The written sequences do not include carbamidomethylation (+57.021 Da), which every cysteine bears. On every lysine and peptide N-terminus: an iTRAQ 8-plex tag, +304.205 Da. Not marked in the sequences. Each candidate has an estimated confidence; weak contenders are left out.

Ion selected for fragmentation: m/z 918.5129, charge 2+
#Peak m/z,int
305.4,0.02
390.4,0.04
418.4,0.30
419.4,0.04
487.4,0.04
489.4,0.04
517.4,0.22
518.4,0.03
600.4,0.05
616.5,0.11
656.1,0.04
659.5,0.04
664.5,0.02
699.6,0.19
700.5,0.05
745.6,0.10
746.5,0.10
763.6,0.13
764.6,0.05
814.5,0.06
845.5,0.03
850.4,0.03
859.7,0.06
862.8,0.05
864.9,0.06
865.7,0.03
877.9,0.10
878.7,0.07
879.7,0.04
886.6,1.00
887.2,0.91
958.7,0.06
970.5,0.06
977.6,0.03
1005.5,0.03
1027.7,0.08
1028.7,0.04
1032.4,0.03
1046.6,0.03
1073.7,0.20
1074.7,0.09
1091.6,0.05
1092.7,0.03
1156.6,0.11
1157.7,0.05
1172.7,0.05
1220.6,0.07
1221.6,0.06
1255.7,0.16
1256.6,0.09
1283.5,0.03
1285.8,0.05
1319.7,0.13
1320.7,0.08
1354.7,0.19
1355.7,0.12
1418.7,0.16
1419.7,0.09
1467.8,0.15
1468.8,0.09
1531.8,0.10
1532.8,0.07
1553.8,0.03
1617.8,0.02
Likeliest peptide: LVVENVDVLTQM(+15.99)R (prob. 0.99)
Calculated monoisotopic mass: 1835.0129 Da
Precursor mass error: -0.9 ppm
Matched intensity: 37%
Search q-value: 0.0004
Annotation:
- 664.5: y5
- 763.6: y6
- 878.7: y7
- 977.6: y8
- 1091.6: y9
- 1220.6: y10
- 1319.7: y11
- 1418.7: y12
- 418.4: b1
- 517.4: b2
- 616.5: b3
- 745.6: b4
- 859.7: b5
- 958.7: b6
- 1073.7: b7
- 1172.7: b8
- 1285.8: b9
- 746.5: y6-17
- 390.4: a1
- 419.4: b1 13C
- 518.4: b2 13C
- 764.6: y6 13C
- 879.7: y7 13C
- 1074.7: b7 13C
- 1092.7: y9 13C
- 1221.6: y10 13C
- 1320.7: y11 13C
- 1419.7: y12 13C

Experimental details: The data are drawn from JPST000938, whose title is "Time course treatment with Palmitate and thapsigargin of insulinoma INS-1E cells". This sample is of Rattus rattus origin. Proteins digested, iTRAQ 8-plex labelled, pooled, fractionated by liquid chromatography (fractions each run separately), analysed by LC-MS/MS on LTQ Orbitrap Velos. Sample conditions: material: INS-1E insulinoma cells; strain: INS-1E. Proteolysis was carried out with trypsin. Precursors were fragmented using CID; instrument: LTQ Orbitrap Velos. Fragments were measured at unit resolution, so match them within 0.5 m/z.